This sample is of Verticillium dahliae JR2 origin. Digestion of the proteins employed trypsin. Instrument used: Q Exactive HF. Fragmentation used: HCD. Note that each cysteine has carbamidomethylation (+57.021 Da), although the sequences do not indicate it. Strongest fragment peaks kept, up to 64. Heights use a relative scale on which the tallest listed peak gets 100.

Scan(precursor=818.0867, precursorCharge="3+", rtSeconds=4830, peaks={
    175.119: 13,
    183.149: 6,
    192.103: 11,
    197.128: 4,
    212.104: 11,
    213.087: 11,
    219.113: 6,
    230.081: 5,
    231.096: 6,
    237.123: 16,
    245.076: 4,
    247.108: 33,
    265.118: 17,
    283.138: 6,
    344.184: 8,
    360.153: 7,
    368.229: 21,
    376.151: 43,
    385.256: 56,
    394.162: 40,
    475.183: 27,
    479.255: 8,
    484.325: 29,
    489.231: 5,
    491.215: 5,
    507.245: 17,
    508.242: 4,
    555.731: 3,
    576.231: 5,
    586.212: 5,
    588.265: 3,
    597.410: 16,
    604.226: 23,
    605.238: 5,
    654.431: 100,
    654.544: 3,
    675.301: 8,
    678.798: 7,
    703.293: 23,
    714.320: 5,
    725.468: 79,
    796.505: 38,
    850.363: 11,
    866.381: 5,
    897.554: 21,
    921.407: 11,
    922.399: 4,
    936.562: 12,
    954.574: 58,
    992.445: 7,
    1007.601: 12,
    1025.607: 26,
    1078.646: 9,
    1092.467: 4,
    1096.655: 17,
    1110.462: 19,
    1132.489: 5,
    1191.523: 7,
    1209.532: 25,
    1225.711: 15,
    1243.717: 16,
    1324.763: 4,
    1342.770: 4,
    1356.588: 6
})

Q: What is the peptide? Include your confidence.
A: YTELPDFDEVFAAGTAAGLVPIR - 99%

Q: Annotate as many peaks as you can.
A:
175.119	y1
197.128	int(VP)
213.087	int(PD)
219.113	int(FA)
231.096	int(TE)
237.123	a2
245.076	int(DE)
247.108	b2-H2O
265.118	b2
344.184	int(TEL)
360.153	int(PDF)
368.229	y3-NH3
376.151	b3-H2O
385.256	y3
394.162	b3
475.183	int(PDFD)
484.325	y4
489.231	b4-H2O
491.215	int(FDEV)
507.245	b4
597.410	y5
604.226	int(PDFDE)
654.431	y6
703.293	int(PDFDEV)
725.468	y7
796.505	y8
897.554	y9
936.562	y10-H2O
954.574	y10
1007.601	y11-H2O
1025.607	y11
1078.646	y12-H2O
1096.655	y12
1110.462	b9
1191.523	b10-H2O
1209.532	b10
1225.711	y13-H2O
1243.717	y13
1324.763	y14-H2O

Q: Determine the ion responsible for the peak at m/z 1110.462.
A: m/z 1110.462 is due to b9, that is, the first 9 residues (YTELPDFDE), charge 1+.

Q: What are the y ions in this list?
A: y1, y3, y4, y5, y6, y7, y8, y9, y10, y11, y12 and y13.

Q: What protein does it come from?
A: Branched-chain-amino-acid aminotransferase (BJF96_g6365, A0A444RRT8), residues 281 to 303.

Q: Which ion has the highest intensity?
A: The ion y6 accounts for m/z 654.431: the last 6 residues (GLVPIR), charge 1+.